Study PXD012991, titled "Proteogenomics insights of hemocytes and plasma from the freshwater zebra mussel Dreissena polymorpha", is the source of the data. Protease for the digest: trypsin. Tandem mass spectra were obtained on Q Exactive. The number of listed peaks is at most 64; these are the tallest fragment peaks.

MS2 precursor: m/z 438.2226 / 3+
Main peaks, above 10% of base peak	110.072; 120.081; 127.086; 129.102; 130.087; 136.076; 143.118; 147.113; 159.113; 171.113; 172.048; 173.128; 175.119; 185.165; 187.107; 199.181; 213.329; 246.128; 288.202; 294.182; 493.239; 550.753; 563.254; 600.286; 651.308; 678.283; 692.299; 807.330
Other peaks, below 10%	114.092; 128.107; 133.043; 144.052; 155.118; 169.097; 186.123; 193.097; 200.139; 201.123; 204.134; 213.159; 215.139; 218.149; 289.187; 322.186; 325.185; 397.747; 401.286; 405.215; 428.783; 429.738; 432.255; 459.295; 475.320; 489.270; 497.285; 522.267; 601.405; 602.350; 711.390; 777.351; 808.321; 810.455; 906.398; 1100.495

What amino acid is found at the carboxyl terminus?
Lysine [K].

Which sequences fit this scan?
IVDGSRFDEFK
Match probability: 99%

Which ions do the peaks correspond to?
y1-H2O 129.102, imm F 120.081, y1 147.113, a2 185.165, y1-NH3 130.087, y2 294.182, y8++ 493.239, y9++ 550.753, y10++ 600.286, b2 213.159, y3-H2O 405.215, y9 1100.495

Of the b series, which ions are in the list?
b2.

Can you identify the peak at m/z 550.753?
It is y9++ at m/z 550.753: the last 9 residues (DGSRFDEFK), charge 2+.

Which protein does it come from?
methylcrotonoyl-CoA carboxylase (DPMN_115868, A0A9D4QTR7), residues 326 to 336.